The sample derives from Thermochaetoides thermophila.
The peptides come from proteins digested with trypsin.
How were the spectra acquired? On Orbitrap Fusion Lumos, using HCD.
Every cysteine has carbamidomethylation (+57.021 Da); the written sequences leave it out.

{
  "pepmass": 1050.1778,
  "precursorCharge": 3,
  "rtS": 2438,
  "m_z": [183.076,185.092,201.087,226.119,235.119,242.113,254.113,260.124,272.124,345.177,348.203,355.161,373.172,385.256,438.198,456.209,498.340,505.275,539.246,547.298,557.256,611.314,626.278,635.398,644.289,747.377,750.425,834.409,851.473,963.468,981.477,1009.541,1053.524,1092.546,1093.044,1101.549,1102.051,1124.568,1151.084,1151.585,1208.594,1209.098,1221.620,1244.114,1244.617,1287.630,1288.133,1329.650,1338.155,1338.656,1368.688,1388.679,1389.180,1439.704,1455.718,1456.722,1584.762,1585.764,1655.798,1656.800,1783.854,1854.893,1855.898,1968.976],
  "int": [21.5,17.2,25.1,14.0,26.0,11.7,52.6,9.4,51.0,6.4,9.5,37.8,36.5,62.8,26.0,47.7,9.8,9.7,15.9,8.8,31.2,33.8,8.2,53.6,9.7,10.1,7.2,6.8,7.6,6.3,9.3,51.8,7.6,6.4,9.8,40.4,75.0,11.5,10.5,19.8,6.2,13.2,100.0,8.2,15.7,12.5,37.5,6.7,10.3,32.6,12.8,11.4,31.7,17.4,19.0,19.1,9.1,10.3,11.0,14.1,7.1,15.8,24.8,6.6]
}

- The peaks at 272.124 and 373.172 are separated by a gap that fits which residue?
  Gap: 101.048 | Match: threonine (T) | Residue mass: 101.048

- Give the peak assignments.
  183.076 = b2-H2O | 201.087 = b2 | 235.119 = int. PH | 242.113 = int. SAT-H2O | 254.113 = b3-H2O | 260.124 = int. SAT | 272.124 = b3 | 345.177 = a4 | 348.203 = int. PHI | 355.161 = b4-H2O | 373.172 = b4 | 385.256 = y3 | 456.209 = b5-H2O | 498.340 = y4 | 505.275 = y9^2 | 547.298 = int. PHIAQ | 557.256 = b6-H2O | 611.314 = y11^2 | 635.398 = y5 | 644.289 = b7-H2O | 750.425 = y6 | 851.473 = y7 | 1009.541 = y9 | 1092.546 = y20-H2O^2 | 1093.044 = y20-NH3^2 | 1101.549 = y20^2 | 1102.051 = y20^2 13C | 1124.568 = y10 | 1151.084 = y21^2 | 1151.585 = y21^2 13C | 1208.594 = y22^2 | 1209.098 = y22^2 13C | 1221.620 = y11 | 1244.114 = y23^2 | 1244.617 = y23^2 13C | 1287.630 = y24^2 | 1288.133 = y24^2 13C | 1329.650 = y25-NH3^2 | 1338.155 = y25^2 | 1368.688 = y12 | 1388.679 = y26^2 | 1389.180 = y26^2 13C | 1455.718 = y13 | 1456.722 = y13 13C | 1584.762 = y14 | 1585.764 = y14 13C | 1655.798 = y15 | 1656.800 = y15 13C | 1783.854 = y16 | 1854.893 = y17 | 1855.898 = y17 13C

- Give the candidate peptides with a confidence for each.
  (+42.01)-ASATTTSADVPHIAQAESFPDGTTDHIPLR (99%)